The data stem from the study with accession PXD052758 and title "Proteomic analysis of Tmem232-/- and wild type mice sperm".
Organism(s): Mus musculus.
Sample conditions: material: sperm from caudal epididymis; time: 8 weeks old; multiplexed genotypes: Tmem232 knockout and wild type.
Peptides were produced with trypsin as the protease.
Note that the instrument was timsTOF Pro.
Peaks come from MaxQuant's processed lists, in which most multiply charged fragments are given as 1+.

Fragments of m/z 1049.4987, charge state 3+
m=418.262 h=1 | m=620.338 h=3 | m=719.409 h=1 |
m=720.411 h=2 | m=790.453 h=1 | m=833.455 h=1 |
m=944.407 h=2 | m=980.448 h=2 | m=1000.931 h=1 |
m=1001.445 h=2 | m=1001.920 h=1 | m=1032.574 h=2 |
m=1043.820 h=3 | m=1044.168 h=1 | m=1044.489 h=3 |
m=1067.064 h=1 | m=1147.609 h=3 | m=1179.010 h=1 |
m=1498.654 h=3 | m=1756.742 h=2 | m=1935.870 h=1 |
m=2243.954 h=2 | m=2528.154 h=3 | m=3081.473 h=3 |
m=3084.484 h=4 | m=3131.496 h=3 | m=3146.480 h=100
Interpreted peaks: 418.262 [y4+] | 620.338 [y6+] | 719.409 [y7+] | 790.453 [y8+] | 1032.574 [y10+] | 1498.654 [b13+] | 1756.742 [b15+] | 944.407 [b16++] | 1000.931 [b17++] | 2243.954 [b19+] | 1179.010 [b20++] | 1043.820 [prec-NH3+++] | 3146.480 [prec+]
Candidates, best first:
  GQDM[Oxidation]ETEAHQNKLEEMINELAVAMTAVK [90%]
Error: +0.4 ppm
Share of listed intensity explained: 80%
Bond coverage: 10 of 27
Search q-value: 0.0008
Protein match: Transmembrane emp24 domain-containing protein 2 (Tmed2, Q9R0Q3)
Position in protein: 118-145
Taxon: Mus musculus